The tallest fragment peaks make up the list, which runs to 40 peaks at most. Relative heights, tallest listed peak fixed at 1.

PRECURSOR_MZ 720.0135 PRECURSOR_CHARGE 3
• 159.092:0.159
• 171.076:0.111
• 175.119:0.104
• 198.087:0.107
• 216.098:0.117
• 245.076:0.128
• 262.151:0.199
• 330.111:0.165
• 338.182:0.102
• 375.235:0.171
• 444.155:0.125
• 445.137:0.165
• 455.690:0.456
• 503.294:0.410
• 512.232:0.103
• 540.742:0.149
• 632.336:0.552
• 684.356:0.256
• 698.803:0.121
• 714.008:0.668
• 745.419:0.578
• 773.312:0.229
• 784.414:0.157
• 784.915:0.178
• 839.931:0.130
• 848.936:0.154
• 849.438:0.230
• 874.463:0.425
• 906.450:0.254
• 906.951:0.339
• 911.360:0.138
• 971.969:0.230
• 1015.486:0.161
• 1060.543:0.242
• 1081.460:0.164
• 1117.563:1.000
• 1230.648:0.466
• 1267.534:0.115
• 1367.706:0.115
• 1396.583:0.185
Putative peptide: QSMDESLHLGWELEQISR (99%)
PTMs: none; Formula: C92H144N26O32S; Error: +1.2 ppm; Explained intensity: 98%; Bonds covered: 16 of 17; Source protein: Girdin (CCDC88A, Q3V6T2); Organism: Homo sapiens; Order not fixed by the main ion series: S6-L7
Fragment annotation:
• 159.092:0.159 = imm W
• 171.076:0.111 = unknown
• 175.119:0.104 = y1
• 198.087:0.107 = b2-H2O
• 216.098:0.117 = b2
• 245.076:0.128 = int(DE)
• 262.151:0.199 = y2
• 330.111:0.165 = b3-NH3
• 338.182:0.102 = int(SLH)
• 375.235:0.171 = y3
• 444.155:0.125 = b4-H2O
• 445.137:0.165 = b4-NH3
• 455.690:0.456 = b8-H2O²⁺
• 503.294:0.410 = y4
• 512.232:0.103 = b9-H2O²⁺
• 540.742:0.149 = b10-H2O²⁺
• 632.336:0.552 = y5
• 684.356:0.256 = y11²⁺
• 698.803:0.121 = unknown
• 714.008:0.668 = precursor-H2O³⁺
• 745.419:0.578 = y6
• 773.312:0.229 = b7-H2O
• 784.414:0.157 = y13²⁺
• 784.915:0.178 = y13²⁺ iso1
• 839.931:0.130 = y14-H2O²⁺
• 848.936:0.154 = y14²⁺
• 849.438:0.230 = y14²⁺ iso1
• 874.463:0.425 = y7
• 906.450:0.254 = y15²⁺
• 906.951:0.339 = y15²⁺ iso1
• 911.360:0.138 = b8-NH3
• 971.969:0.230 = y16²⁺
• 1015.486:0.161 = y17²⁺
• 1060.543:0.242 = y8
• 1081.460:0.164 = b10-NH3
• 1117.563:1.000 = y9
• 1230.648:0.466 = y10
• 1267.534:0.115 = b11-NH3
• 1367.706:0.115 = y11
• 1396.583:0.185 = b12-NH3

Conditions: Sample source (organism): Homo sapiens. Recorded for this sample: strain: A549; material: cells; treatment: TNF-alpha; extract: FLAG-TNF receptor complex pull-down, in-gel digestion; method: SILAC labelling; fraction: 1. Digestion enzyme: trypsin. The spectra were recorded with HCD fragmentation.